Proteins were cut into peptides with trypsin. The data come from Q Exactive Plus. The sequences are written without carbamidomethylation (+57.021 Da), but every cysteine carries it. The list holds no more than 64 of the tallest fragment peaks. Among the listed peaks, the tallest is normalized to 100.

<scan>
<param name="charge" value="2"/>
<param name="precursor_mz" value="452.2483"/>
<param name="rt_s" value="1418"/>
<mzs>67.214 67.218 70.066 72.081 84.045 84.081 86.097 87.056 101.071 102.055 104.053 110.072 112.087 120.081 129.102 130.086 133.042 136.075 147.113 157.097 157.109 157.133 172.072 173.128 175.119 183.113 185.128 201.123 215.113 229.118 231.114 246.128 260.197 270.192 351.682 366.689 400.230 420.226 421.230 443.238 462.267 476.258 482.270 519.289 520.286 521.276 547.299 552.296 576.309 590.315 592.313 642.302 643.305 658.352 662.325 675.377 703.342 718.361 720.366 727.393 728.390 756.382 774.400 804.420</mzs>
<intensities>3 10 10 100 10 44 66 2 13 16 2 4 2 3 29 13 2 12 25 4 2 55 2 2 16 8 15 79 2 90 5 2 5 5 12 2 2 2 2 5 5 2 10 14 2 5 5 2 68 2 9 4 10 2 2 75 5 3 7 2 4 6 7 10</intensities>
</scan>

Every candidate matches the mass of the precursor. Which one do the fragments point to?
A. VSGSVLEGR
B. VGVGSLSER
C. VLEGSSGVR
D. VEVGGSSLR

(D)
b and y ion matches: 2 for A, 3 for B, 2 for C and 7 for D.

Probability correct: 99%
Ions assigned:
| m/z | ion |
|---|---|
| 72.081 | immonium V |
| 229.118 | b2 |
| 201.123 | a2 |
| 675.377 | y7 |
| 576.309 | y6 |
| 86.097 | immonium L/I |
| 129.102 | internal VG-CO |
| 175.119 | y1 |
| 102.055 | immonium E |
| 519.289 | y5 |
| 804.420 | y8 |
| 84.045 | immonium E-H2O |
| 270.192 | y2-H2O |
| 443.238 | prec-H2O^2 |
| 462.267 | y4 |
| 157.097 | internal VG |
| 658.352 | y7-NH3 |
| 157.109 | y1-H2O |
| 112.087 | immonium R-NH3 |